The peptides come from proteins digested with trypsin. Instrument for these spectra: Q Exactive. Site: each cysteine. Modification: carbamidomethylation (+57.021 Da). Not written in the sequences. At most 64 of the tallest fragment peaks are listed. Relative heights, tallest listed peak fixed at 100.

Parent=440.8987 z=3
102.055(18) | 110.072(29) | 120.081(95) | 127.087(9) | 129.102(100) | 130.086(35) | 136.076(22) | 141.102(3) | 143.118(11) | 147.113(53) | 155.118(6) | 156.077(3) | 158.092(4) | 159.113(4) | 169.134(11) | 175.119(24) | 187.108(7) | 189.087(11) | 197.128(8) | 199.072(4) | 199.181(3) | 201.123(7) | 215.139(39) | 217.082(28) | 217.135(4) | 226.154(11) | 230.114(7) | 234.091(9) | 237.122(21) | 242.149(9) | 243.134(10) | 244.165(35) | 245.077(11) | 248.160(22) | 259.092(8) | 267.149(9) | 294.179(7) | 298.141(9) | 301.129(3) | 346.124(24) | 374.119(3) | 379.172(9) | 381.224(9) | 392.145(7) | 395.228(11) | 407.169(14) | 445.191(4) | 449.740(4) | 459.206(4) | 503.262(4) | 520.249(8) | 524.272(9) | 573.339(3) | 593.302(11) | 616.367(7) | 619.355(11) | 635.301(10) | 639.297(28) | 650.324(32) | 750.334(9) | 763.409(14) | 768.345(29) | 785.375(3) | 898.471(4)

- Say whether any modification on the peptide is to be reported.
  No, there is none to report.

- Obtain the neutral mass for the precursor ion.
  That works out to 1319.674 Da: (m/z − 1.00728) × 3.

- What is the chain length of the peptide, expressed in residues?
  It contains 12 residues.

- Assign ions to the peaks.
  147.113 [y1] | 244.165 [y2] | 381.224 [y3] | 593.302 [y5] | 650.324 [y6] | 763.409 [y7] | 187.108 [b2] | 445.191 [b4] | 129.102 [y1-H2O] | 130.086 [y1-NH3] | 226.154 [y2-H2O] | 298.141 [b3-H2O] | 159.113 [a2] | 346.124 [internal SEE] | 407.169 [internal GPDH] | 459.206 [internal SEEI] | 102.055 [immonium E] | 110.072 [immonium H]

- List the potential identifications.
  VSEEILGPDHPK [confident]

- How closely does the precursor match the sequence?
  By calculation the m/z is 440.8980, which means an error of +1.6 ppm.

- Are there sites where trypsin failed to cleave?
  No.

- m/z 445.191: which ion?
  m/z 445.191 is labelled b4, which refers to the first 4 residues (VSEE), charge 1+.

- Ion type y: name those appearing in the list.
  y1, y2, y3, y5, y6 and y7.